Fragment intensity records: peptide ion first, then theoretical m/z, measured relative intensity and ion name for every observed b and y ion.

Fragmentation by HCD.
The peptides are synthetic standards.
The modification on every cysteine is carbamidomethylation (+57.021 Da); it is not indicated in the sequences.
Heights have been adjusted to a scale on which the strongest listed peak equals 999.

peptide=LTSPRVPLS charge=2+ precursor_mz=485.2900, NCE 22
<pre>
1. 106.050 <110> <y(1)>
2. 215.139 <450> <b(2)>
3. 302.171 <20> <b(3)>
4. 316.187 <100> <y(3)>
5. 327.700 <10> <b(6) 2+>
6. 334.708 <30> <y(6) 2+>
7. 376.227 <90> <b(7) 2+>
8. 378.224 <170> <y(7) 2+>
9. 415.255 <20> <y(4)>
10. 428.748 <70> <y(8) 2+>
11. 432.769 <220> <b(8) 2+>
12. 654.393 <140> <b(6)>
13. 668.409 <350> <y(6)>
14. 751.446 <20> <b(7)>
15. 755.441 <999> <y(7)>
16. 856.489 <200> <y(8)>
17. 864.530 <180> <b(8)>
</pre>

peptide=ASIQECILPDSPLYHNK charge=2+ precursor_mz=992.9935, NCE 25
<pre>
1. 261.156 <88> <y(2)>
2. 398.215 <118> <y(3)>
3. 400.219 <59> <b(4)>
4. 529.262 <88> <b(5)>
5. 561.278 <59> <y(4)>
6. 689.292 <88> <b(6)>
7. 771.415 <88> <y(6)>
8. 802.376 <147> <b(7)>
9. 857.417 <59> <y(14) 2+>
10. 858.447 <176> <y(7)>
11. 913.959 <59> <y(15) 2+>
12. 915.460 <176> <b(8)>
13. 1070.526 <999> <y(9)>
14. 1183.611 <323> <y(10)>
15. 1296.695 <88> <y(11)>
16. 1456.725 <88> <y(12)>
17. 1585.768 <59> <y(13)>
</pre>

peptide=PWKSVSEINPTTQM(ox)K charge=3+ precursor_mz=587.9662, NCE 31
<pre>
1. 147.113 <325> <y(1)>
2. 284.139 <125> <b(2)>
3. 294.148 <150> <y(2)>
4. 361.181 <500> <y(6) 2+>
5. 407.708 <150> <b(7) 2+>
6. 412.234 <125> <b(3)>
7. 464.250 <75> <b(8) 2+>
8. 521.272 <75> <b(9) 2+>
9. 523.254 <200> <y(4)>
10. 624.302 <200> <y(5)>
11. 721.355 <999> <y(6)>
12. 814.409 <325> <b(7)>
13. 835.398 <250> <y(7)>
14. 927.493 <175> <b(8)>
15. 948.482 <50> <y(8)>
16. 1041.536 <50> <b(9)>
</pre>

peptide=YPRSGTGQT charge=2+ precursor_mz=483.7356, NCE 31
<pre>
1. 120.066 <629> <y(1)>
2. 248.124 <60> <y(2)>
3. 331.666 <40> <b(6) 2+>
4. 402.204 <100> <y(8) 2+>
5. 417.224 <60> <b(3)>
6. 424.206 <90> <b(8) 2+>
7. 504.257 <30> <b(4)>
8. 561.278 <150> <b(5)>
9. 662.326 <380> <b(6)>
10. 706.348 <110> <y(7)>
11. 719.347 <999> <b(7)>
12. 803.401 <350> <y(8)>
13. 847.406 <629> <b(8)>
</pre>

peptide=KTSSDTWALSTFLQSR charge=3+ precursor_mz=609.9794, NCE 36
<pre>
1. 159.095 <440> <b(3) 2+>
2. 175.119 <190> <y(1)>
3. 262.151 <140> <y(2)>
4. 390.210 <330> <y(3)>
5. 403.688 <110> <b(7) 2+>
6. 439.206 <30> <b(8) 2+>
7. 503.294 <639> <y(4)>
8. 519.241 <110> <b(5)>
9. 620.289 <270> <b(6)>
10. 650.362 <669> <y(5)>
11. 751.410 <509> <y(6)>
12. 806.368 <290> <b(7)>
13. 838.442 <999> <y(7)>
14. 877.405 <609> <b(8)>
15. 951.526 <300> <y(8)>
16. 990.489 <50> <b(9)>
17. 1022.563 <100> <y(9)>
</pre>

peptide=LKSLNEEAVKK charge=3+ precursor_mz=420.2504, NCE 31
<pre>
1. 147.113 <699> <y(1)>
2. 187.642 <20> <y(3) 2+>
3. 223.160 <140> <y(4) 2+>
4. 242.186 <280> <b(2)>
5. 275.208 <749> <y(2)>
6. 278.676 <280> <b(5) 2+>
7. 287.682 <40> <y(5) 2+>
8. 329.218 <130> <b(3)>
9. 343.198 <320> <b(6) 2+>
10. 352.203 <20> <y(6) 2+>
11. 374.276 <330> <y(3)>
12. 407.719 <40> <b(7) 2+>
13. 409.224 <300> <y(7) 2+>
14. 442.302 <70> <b(4)>
15. 445.313 <999> <y(4)>
16. 465.766 <170> <y(8) 2+>
17. 509.282 <949> <y(9) 2+>
18. 556.345 <280> <b(5)>
19. 556.819 <100> <b(10) 2+>
20. 573.330 <999> <y(10) 2+>
21. 574.356 <659> <y(5)>
22. 685.388 <280> <b(6)>
23. 703.398 <370> <y(6)>
24. 814.430 <50> <b(7)>
25. 817.441 <699> <y(7)>
26. 930.525 <60> <y(8)>
27. 1017.557 <130> <y(9)>
</pre>

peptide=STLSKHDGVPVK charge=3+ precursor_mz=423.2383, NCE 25
<pre>
1. 147.113 <130> <y(1)>
2. 189.087 <230> <b(2)>
3. 246.181 <10> <y(2)>
4. 327.682 <20> <b(6) 2+>
5. 343.234 <170> <y(3)>
6. 376.208 <80> <y(7) 2+>
7. 385.196 <30> <b(7) 2+>
8. 413.706 <20> <b(8) 2+>
9. 440.256 <60> <y(8) 2+>
10. 463.241 <60> <b(9) 2+>
11. 483.772 <390> <y(9) 2+>
12. 499.324 <70> <y(5)>
13. 511.767 <70> <b(10) 2+>
14. 540.314 <999> <y(10) 2+>
15. 561.301 <50> <b(11) 2+>
16. 590.838 <160> <y(11) 2+>
17. 614.351 <80> <y(6)>
18. 751.410 <100> <y(7)>
19. 925.474 <40> <b(9)>
</pre>

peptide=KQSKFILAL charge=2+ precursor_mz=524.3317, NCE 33
<pre>
1. 132.102 <576> <y(1)>
2. 203.139 <999> <y(2)>
3. 257.161 <128> <b(2)>
4. 310.182 <38> <b(5) 2+>
5. 316.223 <115> <y(3)>
6. 366.724 <256> <b(6) 2+>
7. 423.266 <205> <b(7) 2+>
8. 458.784 <243> <b(8) 2+>
9. 460.284 <26> <y(8) 2+>
10. 472.288 <218> <b(4)>
11. 619.356 <269> <b(5)>
12. 732.440 <718> <b(6)>
13. 791.503 <231> <y(7)>
14. 845.524 <666> <b(7)>
15. 916.561 <205> <b(8)>
16. 919.561 <179> <y(8)>
</pre>

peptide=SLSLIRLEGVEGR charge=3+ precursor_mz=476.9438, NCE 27
<pre>
1. 201.123 <80> <b(2)>
2. 232.140 <20> <y(2)>
3. 288.155 <10> <b(3)>
4. 458.254 <20> <y(8) 2+>
5. 514.796 <100> <y(9) 2+>
6. 517.273 <20> <y(5)>
7. 571.338 <90> <y(10) 2+>
8. 614.854 <999> <y(11) 2+>
9. 671.396 <10> <y(12) 2+>
</pre>

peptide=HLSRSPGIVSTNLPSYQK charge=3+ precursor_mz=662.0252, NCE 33
<pre>
1. 147.113 <130> <y(1)>
2. 247.645 <10> <b(4) 2+>
3. 251.150 <380> <b(2)>
4. 275.171 <140> <y(2)>
5. 291.161 <10> <b(5) 2+>
6. 311.663 <20> <y(5) 2+>
7. 339.688 <10> <b(6) 2+>
8. 368.205 <240> <y(6) 2+>
9. 424.741 <480> <b(8) 2+>
10. 438.235 <140> <y(3)>
11. 474.275 <420> <b(9) 2+>
12. 494.283 <20> <b(4)>
13. 517.791 <200> <b(10) 2+>
14. 525.267 <80> <y(4)>
15. 568.315 <120> <b(11) 2+>
16. 581.315 <50> <b(5)>
17. 622.320 <999> <y(5)>
18. 625.336 <470> <b(12) 2+>
19. 681.878 <220> <b(13) 2+>
20. 730.404 <10> <b(14) 2+>
21. 735.404 <410> <y(6)>
22. 773.920 <30> <b(15) 2+>
23. 848.474 <490> <b(8)>
24. 867.463 <210> <y(16) 2+>
25. 924.005 <150> <y(17) 2+>
26. 947.542 <170> <b(9)>
27. 950.494 <130> <y(8)>
28. 1034.574 <50> <b(10)>
29. 1037.526 <310> <y(9)>
30. 1136.595 <90> <y(10)>
31. 1249.665 <70> <b(12)>
32. 1362.749 <40> <b(13)>
</pre>

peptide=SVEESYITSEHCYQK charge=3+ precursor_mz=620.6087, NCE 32
<pre>
1. 147.113 <150> <y(1)>
2. 187.108 <589> <b(2)>
3. 275.171 <50> <y(2)>
4. 316.150 <70> <b(3)>
5. 368.166 <20> <y(5) 2+>
6. 438.235 <90> <y(3)>
7. 476.203 <80> <y(7) 2+>
8. 526.727 <300> <y(8) 2+>
9. 532.225 <10> <b(5)>
10. 583.269 <310> <y(9) 2+>
11. 598.265 <230> <y(4)>
12. 664.801 <160> <y(10) 2+>
13. 708.317 <340> <y(11) 2+>
14. 735.324 <270> <y(5)>
15. 772.838 <180> <y(12) 2+>
16. 837.359 <400> <y(13) 2+>
17. 864.367 <140> <y(6)>
18. 951.399 <440> <y(7)>
19. 1052.447 <999> <y(8)>
20. 1165.531 <290> <y(9)>
21. 1328.594 <70> <y(10)>
22. 1415.626 <70> <y(11)>
</pre>

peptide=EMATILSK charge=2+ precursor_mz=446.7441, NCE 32
<pre>
1. 147.113 <310> <y(1)>
2. 234.145 <999> <y(2)>
3. 261.090 <80> <b(2)>
4. 281.184 <20> <y(5) 2+>
5. 316.703 <10> <y(6) 2+>
6. 332.127 <10> <b(3)>
7. 347.229 <879> <y(3)>
8. 460.313 <529> <y(4)>
9. 561.361 <529> <y(5)>
10. 632.398 <809> <y(6)>
11. 763.438 <50> <y(7)>
</pre>